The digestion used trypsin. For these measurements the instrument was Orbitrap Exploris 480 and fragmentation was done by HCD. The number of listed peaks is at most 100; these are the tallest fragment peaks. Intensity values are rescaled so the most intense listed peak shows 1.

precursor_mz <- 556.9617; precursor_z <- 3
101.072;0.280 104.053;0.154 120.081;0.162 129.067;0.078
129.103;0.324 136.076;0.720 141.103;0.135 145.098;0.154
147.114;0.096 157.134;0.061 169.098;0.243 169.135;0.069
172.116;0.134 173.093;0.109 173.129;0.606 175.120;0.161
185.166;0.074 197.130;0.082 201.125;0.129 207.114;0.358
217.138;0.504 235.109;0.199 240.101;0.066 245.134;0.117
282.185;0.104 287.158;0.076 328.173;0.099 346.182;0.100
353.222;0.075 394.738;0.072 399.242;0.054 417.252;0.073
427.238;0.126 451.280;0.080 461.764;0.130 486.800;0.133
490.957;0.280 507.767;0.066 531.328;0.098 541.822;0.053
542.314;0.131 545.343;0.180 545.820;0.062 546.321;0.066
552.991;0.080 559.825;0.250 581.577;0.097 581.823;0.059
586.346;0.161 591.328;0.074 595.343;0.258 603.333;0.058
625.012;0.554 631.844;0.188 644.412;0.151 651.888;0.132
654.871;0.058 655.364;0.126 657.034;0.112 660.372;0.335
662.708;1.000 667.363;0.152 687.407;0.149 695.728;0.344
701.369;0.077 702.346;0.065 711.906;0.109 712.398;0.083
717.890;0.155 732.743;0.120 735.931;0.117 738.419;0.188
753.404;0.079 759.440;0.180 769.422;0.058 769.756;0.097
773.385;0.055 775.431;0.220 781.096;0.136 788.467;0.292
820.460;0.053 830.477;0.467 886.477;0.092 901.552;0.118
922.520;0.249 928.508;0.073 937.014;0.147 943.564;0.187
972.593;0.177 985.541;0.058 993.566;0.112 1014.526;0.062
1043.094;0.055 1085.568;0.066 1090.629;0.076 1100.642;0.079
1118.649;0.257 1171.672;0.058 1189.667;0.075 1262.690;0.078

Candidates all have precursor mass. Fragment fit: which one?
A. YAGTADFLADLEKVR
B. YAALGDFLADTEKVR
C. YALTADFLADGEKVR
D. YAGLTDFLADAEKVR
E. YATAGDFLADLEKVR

(E)

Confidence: firm, 99%
What each peak is:
immonium Y	136.076
y(7)	830.477
a(2)	207.114
b(2)	235.109
y(11) 2+	631.844
y(8)	943.564
y(6)	759.440
immonium F	120.081
y(1)	175.120
y(13) 2+	717.890
y(12) 2+	667.363
y(5)	644.412
y(4)	531.328
y(14) 2+	753.404
y(11)	1262.690
y(9)	1090.629
y(9) 2+ isotope	546.321
y(9) 2+	545.820
y(10) 2+	603.333
Looks chimeric with: MITVQQVITDRDTLAQALKDKIER, 5+, precursor 557.91. Ions: b(2) 245.134, b(3) 346.182, y(4) 545.343, y(5) 660.372, b(6) 701.369, y(6) 788.467, y(7) 901.552, y(8) 972.593, y(9) 1100.642